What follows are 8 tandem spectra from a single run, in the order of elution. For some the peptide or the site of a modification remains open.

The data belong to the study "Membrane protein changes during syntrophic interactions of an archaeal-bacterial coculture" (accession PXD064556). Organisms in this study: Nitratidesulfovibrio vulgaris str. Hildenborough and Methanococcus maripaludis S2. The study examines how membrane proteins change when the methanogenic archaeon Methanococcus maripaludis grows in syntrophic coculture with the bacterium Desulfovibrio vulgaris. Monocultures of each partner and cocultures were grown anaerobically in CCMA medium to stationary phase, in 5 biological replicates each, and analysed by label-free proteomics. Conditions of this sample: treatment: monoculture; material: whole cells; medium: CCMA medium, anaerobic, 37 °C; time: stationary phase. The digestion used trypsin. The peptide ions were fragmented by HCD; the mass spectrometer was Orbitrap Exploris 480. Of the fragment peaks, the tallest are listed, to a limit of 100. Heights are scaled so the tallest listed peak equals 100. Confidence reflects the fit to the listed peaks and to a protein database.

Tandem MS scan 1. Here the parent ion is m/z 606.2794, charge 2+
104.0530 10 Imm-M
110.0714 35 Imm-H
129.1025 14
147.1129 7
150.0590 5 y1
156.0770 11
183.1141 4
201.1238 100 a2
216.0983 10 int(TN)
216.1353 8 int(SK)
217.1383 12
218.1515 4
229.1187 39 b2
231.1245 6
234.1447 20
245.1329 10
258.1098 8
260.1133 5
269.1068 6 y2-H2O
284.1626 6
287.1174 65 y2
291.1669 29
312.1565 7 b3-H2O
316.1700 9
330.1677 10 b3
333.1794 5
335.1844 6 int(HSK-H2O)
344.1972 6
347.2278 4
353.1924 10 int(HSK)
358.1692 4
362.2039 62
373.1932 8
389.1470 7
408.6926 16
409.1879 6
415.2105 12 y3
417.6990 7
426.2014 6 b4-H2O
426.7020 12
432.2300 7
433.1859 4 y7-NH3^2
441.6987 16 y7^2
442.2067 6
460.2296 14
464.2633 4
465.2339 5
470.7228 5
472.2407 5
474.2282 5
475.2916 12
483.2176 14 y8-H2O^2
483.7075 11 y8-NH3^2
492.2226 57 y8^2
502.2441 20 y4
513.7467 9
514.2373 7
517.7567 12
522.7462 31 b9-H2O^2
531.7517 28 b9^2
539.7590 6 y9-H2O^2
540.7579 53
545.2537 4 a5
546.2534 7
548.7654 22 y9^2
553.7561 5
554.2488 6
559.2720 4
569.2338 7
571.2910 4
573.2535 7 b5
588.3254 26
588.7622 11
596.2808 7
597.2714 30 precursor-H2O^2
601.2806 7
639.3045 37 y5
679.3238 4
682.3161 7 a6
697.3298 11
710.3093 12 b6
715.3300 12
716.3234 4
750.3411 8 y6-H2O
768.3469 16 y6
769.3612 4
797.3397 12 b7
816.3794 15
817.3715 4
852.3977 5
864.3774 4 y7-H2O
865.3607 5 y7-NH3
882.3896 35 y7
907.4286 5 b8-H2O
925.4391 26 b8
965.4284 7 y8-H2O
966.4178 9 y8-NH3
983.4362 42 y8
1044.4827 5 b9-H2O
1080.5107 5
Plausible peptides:
#1 DLTNEHSKHM	99%
Calculated mass: 1210.5401 Da; Precursor mass error: +3.4 ppm; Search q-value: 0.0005; Precursor neutral mass: 1210.544 Da; Residues whose order the peaks leave open: none

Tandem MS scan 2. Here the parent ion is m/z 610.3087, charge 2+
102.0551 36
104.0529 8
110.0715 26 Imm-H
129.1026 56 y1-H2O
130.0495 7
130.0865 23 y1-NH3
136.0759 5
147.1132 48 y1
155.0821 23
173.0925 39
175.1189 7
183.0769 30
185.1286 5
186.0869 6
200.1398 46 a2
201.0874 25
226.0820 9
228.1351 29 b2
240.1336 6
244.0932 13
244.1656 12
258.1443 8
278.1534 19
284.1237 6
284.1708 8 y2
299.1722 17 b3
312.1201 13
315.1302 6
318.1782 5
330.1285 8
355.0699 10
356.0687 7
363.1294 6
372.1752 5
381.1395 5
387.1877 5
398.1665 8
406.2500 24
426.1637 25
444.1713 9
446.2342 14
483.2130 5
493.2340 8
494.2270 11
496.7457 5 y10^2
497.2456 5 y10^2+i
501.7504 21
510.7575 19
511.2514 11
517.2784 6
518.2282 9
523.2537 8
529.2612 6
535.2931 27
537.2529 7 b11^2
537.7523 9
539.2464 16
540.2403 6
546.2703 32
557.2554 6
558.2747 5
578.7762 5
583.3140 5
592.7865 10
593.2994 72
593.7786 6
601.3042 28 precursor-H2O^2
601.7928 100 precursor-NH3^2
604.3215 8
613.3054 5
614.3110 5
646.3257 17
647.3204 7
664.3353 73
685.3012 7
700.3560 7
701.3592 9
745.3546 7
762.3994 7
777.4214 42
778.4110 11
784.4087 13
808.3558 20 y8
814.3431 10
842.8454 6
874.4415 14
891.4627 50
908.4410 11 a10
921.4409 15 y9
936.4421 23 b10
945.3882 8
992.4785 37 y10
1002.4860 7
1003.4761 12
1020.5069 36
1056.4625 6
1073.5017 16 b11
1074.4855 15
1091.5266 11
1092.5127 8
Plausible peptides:
#1 NIALGASESAHK with a sodium ion in place of a proton (+21.982 Da) (unlocalised)	35%
Precursor neutral mass: 1218.603 Da

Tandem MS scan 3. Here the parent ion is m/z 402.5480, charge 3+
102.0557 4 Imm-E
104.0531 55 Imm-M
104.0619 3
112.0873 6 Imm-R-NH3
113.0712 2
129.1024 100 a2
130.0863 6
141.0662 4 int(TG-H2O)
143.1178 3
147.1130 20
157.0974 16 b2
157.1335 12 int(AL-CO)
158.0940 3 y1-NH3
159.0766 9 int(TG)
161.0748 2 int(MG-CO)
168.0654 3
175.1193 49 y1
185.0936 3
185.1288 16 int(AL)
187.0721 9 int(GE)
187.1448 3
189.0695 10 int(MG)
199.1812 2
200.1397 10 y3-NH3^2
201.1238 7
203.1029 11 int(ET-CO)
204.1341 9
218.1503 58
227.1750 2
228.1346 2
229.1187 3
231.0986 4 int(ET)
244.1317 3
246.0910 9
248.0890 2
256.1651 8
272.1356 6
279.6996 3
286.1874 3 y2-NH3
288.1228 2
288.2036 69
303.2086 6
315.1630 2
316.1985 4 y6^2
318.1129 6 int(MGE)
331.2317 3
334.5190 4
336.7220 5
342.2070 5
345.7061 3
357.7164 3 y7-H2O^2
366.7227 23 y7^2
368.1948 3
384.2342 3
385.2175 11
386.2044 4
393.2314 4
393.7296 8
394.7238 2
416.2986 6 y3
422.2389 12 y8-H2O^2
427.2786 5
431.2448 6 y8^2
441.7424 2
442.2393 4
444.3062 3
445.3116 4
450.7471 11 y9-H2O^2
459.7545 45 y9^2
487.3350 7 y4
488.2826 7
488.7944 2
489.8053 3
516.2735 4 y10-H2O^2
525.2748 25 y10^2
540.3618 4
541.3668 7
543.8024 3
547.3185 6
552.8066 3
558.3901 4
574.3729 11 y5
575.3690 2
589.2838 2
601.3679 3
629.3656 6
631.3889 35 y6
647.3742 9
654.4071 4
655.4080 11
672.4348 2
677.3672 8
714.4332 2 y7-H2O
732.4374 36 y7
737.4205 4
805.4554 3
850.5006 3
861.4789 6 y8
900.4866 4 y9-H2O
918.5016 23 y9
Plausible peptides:
#1 GVMGETGSALKR	99%
Calculated mass: 1204.6234 Da; Precursor mass error: -1.0 ppm; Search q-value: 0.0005; Precursor neutral mass: 1204.622 Da; Residues whose order the peaks leave open: G1-V2, L10-K11

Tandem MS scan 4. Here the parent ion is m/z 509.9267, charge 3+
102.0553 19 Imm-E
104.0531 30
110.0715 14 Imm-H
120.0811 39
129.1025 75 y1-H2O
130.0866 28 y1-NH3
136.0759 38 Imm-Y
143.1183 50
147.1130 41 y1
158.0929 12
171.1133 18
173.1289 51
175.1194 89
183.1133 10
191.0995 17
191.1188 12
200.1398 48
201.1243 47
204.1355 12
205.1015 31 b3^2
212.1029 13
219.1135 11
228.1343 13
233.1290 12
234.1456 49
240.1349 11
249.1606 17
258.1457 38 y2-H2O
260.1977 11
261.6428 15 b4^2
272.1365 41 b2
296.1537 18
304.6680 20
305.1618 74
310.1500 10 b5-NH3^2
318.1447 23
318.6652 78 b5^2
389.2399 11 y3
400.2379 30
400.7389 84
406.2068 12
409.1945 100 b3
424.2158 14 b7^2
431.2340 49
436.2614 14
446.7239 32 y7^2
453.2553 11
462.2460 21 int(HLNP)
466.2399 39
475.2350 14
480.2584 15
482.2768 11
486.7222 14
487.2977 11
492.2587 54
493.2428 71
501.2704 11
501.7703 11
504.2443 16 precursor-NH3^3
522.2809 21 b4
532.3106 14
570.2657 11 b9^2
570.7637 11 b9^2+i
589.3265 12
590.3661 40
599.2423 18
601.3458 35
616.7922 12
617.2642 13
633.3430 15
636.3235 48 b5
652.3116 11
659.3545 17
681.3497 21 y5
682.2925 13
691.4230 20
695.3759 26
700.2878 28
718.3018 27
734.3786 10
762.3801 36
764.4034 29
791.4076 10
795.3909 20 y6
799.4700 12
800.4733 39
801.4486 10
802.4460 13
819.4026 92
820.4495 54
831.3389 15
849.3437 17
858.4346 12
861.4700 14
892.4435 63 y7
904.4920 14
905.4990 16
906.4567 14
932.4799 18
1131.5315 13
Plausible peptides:
#1 RN[Deamidated]HLNPNYELEK	90%
Calculated mass: 1526.7478 Da; Precursor mass error: +6.9 ppm; Precursor neutral mass: 1526.758 Da; Residues whose order the peaks leave open: R1-N2, Y8-E9, L10-E11

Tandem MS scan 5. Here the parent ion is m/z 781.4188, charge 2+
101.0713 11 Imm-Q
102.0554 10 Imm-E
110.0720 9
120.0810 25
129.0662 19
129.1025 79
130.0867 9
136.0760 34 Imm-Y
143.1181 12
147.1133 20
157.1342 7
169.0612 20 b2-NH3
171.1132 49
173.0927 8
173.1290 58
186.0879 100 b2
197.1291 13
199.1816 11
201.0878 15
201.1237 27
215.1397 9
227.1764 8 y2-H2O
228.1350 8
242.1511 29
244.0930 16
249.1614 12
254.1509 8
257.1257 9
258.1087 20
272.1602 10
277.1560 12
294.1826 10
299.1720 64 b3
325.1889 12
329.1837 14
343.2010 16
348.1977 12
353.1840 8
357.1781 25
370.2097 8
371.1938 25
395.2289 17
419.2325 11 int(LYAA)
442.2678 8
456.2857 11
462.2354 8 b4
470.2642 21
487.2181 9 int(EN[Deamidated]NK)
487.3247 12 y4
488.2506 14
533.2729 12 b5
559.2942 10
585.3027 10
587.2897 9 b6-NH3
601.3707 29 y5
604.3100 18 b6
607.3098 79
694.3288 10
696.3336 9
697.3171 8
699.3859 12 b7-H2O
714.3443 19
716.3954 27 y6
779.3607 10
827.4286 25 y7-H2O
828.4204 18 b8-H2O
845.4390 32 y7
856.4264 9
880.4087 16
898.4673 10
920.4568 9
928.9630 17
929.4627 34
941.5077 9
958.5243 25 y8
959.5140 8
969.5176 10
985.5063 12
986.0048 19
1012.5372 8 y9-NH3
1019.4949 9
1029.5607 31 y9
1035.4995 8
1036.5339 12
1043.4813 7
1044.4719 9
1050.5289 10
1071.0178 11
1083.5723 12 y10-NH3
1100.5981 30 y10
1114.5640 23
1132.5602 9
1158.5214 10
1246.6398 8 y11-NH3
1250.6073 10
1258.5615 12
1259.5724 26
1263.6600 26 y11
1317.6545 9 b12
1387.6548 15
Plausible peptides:
#1 GQLYAAIEN[Deamidated]NKNLI	90%
#2 GQLYAAIENN[Deamidated]KNLI	5%
Calculated mass: 1560.8148 Da; Precursor mass error: +5.3 ppm; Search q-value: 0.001; Precursor neutral mass: 1560.823 Da; Residues whose order the peaks leave open: G1-Q2, K11-N12

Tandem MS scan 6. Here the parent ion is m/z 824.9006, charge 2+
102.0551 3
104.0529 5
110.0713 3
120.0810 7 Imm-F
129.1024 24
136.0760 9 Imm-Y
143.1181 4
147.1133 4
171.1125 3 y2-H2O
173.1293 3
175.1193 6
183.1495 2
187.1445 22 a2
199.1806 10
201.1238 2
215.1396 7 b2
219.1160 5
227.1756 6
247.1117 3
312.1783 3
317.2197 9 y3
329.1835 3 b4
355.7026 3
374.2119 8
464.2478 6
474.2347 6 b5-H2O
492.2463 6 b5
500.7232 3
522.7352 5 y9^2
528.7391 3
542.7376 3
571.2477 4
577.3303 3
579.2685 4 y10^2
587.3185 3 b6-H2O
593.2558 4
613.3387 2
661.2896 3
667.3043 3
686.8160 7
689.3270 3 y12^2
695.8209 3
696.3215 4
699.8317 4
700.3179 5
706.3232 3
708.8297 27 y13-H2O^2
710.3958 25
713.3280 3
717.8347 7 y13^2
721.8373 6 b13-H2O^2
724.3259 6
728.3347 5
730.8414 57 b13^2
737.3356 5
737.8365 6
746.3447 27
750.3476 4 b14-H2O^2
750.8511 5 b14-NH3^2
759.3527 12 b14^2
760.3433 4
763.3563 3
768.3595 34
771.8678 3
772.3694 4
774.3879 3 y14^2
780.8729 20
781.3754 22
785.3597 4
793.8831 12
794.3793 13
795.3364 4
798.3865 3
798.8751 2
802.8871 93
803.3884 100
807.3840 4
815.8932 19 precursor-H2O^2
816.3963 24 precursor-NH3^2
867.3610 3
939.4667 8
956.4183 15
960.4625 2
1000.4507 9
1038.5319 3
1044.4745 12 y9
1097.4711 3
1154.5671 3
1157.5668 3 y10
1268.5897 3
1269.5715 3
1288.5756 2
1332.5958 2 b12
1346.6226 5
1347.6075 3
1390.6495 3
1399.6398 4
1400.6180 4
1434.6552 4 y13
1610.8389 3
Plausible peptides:
#1 TLGGYIPTNETFKGL plus a calcium ion in place of two protons (+37.947 Da), site not determined	90%
Precursor neutral mass: 1647.787 Da

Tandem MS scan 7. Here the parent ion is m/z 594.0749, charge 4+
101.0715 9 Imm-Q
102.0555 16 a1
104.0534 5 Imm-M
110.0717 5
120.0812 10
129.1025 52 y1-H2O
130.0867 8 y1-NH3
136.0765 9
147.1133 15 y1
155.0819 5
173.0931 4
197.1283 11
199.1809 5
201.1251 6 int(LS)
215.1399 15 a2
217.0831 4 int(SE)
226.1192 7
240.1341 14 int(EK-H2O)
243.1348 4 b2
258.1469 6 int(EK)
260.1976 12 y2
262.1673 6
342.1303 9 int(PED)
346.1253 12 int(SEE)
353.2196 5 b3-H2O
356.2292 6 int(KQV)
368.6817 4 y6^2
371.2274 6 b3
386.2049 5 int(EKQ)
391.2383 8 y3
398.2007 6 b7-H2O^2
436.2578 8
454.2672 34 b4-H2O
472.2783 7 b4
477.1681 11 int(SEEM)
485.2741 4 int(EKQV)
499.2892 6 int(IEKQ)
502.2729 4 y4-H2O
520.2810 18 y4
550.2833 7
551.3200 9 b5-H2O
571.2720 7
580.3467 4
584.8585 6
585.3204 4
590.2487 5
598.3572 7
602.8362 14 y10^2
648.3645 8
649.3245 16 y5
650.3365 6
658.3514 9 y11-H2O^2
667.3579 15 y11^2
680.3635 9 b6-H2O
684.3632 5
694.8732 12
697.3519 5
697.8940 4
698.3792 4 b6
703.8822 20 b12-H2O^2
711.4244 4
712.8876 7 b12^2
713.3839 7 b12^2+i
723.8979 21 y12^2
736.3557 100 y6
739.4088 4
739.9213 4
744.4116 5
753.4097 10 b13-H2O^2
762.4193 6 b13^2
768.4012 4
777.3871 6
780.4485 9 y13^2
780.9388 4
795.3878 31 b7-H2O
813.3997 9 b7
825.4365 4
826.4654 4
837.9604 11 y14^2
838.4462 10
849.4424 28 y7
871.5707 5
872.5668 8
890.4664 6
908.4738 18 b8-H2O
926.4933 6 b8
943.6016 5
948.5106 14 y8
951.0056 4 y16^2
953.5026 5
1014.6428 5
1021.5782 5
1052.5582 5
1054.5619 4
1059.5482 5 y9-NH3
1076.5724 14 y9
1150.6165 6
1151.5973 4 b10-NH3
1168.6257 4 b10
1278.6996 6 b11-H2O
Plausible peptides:
#1 EIKTPEDLIEKQVLSEEMIK via the M+1 peak	99%
Calculated mass: 2371.2556 Da; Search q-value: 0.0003; Precursor neutral mass: 2372.270 Da (M+1 peak); Residues whose order the peaks leave open: E1-I2, P5-E6

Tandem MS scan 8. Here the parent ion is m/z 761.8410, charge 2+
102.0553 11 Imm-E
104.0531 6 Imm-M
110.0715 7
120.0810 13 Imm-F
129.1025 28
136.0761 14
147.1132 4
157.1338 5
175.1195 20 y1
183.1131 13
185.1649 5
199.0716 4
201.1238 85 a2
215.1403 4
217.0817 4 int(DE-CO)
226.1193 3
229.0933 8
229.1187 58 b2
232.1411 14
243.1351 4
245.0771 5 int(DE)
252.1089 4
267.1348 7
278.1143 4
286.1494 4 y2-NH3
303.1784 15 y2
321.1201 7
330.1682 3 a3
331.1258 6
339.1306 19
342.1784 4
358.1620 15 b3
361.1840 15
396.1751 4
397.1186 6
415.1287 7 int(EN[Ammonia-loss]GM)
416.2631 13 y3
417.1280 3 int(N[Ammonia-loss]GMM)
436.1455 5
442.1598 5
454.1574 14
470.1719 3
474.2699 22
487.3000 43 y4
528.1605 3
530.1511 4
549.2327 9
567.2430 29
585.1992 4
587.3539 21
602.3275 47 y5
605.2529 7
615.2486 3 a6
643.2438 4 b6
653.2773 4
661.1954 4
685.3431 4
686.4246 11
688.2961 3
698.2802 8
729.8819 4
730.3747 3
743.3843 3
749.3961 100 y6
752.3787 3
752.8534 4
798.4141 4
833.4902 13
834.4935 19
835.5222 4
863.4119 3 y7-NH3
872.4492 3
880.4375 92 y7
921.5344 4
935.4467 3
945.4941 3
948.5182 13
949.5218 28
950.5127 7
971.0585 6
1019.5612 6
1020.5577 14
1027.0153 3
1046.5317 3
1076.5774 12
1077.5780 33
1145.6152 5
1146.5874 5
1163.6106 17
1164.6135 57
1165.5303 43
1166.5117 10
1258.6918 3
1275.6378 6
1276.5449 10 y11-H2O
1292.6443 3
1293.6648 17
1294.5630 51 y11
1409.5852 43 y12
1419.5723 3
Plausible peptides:
#1 LDEN[Ammonia-loss]GMMFDALQR	70%
Precursor neutral mass: 1521.667 Da